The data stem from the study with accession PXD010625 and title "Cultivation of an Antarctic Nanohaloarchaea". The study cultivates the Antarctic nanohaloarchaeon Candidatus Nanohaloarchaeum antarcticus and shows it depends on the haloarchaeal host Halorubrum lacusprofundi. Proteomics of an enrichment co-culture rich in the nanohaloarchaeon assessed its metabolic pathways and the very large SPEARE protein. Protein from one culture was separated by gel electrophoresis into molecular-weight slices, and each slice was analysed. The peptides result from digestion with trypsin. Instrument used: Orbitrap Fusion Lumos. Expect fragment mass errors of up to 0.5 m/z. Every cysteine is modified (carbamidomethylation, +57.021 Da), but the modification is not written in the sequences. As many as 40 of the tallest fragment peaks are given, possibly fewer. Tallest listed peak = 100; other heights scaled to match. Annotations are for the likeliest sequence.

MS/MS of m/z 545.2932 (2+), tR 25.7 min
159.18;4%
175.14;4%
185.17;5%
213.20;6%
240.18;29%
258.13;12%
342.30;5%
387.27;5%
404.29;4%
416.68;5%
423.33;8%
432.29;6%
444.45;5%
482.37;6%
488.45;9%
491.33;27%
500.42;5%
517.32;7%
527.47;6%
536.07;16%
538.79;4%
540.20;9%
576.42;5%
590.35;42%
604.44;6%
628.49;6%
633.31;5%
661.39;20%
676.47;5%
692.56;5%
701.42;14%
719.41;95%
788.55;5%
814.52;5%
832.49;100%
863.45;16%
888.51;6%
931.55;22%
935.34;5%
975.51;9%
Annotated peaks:
| m/z | ion |
|---|---|
| 404.29 | y3 |
| 590.35 | y5 |
| 719.41 | y6 |
| 832.49 | y7 |
| 416.68 | y7^2 |
| 258.13 | b2 |
| 500.42 | b4 |
| 387.27 | y3-NH3 |
| 701.42 | y6-H2O |
| 240.18 | b2-H2O |
| 482.37 | b4-H2O |
| 540.20 | b5-NH3 |
Interpretation: KEIEGEKEK
Reliability: 99%
Modified residues: none
Error: +0.5 ppm
Intensity explained: 58%
Bonds covered: 4 of 8
Order taken from the database: K1-E2, G5-E6, K7-K9